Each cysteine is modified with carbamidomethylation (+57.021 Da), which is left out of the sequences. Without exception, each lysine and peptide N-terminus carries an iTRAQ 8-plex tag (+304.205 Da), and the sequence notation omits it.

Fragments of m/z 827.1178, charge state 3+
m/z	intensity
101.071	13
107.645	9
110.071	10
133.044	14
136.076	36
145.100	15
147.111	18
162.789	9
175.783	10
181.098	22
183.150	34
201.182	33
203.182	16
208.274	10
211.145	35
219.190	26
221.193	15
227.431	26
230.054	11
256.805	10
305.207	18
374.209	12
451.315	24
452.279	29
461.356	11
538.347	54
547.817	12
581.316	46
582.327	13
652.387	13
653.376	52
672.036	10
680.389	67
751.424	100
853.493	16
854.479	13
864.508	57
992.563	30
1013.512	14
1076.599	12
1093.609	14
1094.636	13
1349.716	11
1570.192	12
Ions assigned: 451.315 [y1] | 538.347 [y2] | 653.376 [y3] | 853.493 [y5] | 1013.512 [y6] | 452.279 [b1] | 581.316 [b2] | 680.389 [b3] | 751.424 [b4] | 864.508 [b5] | 992.563 [b6] | 1093.609 [b7] | 1076.599 [b7-NH3] | 652.387 [a3] | 183.150 [internal PL-CO] | 211.145 [internal PL] | 101.071 [imm. Q] | 133.044 [imm. C(cam)] | 136.076 [imm. Y]
Putative IDs:
  FEVALQTPLYCSLN[Deamidated]SK 98%
Modified residues: deamidation on N14; Chemical formula: C98[13C]14H179N25[15N]2O33S; Precursor error: +1.0 ppm; Intensity explained: 64%; Cleavages seen: 12 of 15; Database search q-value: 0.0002; Protein: CD109 antigen (CD109, A0A452FLW9); Residues: 229-244; Taxon: Capra hircus; Residues the ladder does not order: P8-Y10, S12-L13

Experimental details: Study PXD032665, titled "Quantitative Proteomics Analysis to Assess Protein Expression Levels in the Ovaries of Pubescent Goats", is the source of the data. Sample origin: Capra hircus. Digestion: trypsin. Which instrument? Q Exactive HF.